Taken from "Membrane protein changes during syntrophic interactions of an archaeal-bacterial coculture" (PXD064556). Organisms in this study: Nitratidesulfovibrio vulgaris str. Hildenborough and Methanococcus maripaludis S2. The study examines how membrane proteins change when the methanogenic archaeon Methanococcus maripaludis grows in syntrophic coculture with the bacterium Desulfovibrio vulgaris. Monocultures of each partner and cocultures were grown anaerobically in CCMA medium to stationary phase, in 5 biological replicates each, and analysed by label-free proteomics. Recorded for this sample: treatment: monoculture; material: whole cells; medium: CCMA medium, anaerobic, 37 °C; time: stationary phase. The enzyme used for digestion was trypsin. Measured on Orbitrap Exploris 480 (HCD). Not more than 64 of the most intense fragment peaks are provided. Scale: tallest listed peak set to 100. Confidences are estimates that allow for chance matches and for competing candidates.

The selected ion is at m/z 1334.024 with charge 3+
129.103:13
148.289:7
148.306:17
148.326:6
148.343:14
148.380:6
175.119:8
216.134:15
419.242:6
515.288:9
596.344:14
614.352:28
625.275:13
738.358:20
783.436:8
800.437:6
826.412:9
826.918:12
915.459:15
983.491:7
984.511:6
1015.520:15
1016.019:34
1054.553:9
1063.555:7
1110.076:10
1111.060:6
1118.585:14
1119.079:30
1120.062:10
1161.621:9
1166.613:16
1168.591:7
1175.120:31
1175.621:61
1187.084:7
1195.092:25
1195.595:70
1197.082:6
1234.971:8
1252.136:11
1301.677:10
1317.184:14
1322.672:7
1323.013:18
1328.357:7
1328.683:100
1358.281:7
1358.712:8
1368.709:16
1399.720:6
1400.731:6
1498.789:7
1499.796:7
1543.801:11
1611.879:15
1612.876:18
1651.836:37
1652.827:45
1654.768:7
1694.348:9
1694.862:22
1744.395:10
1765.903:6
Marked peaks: 175.119 (y(1)) | 419.242 (y(3)) | 515.288 (b(5)) | 596.344 (b(6)-18) | 614.352 (b(6)) | 625.275 (internal-PFDHQ) | 738.358 (internal-PFDHQI) | 783.436 (y(6)) | 800.437 (b(7)) | 826.412 (y(15)^2) | 826.918 (y(15)^2 isotope) | 915.459 (b(8)) | 983.491 (y(8)) | 1015.520 (y(18)^2) | 1016.019 (y(18)^2 isotope) | 1054.553 (y(9)) | 1110.076 (b(19)-17^2) | 1118.585 (b(19)^2) | 1119.079 (b(19)^2 isotope) | 1166.613 (b(20)-17^2) | 1168.591 (y(10)) | 1175.120 (b(20)^2) | 1175.621 (b(20)^2 isotope) | 1195.092 (y(21)^2) | 1195.595 (y(21)^2 isotope) | 1328.357 (parent-17^3) | 1368.709 (y(12)) | 1399.720 (b(12)) | 1400.731 (b(12) isotope) | 1498.789 (b(13)) | 1499.796 (b(13) isotope) | 1611.879 (b(14)) | 1612.876 (b(14) isotope) | 1651.836 (y(15)) | 1652.827 (y(15) isotope)
Assignment: EGISKVWDNEKIVIPFDHQIPADSINAAENHILMR, probability 99%
Mods: none
Chemical formula: C178H279N49O54S
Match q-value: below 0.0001
Protein match: 3-isopropylmalate dehydratase large subunit (leuC, Q6LY44)
Taxon: Methanococcus maripaludis
Order not shown by the fragments: E1-K5, N9-I12, P15-D17, H18-Q19, P21-D23, S24-I25, A28-E29, N30-I32, L33-M34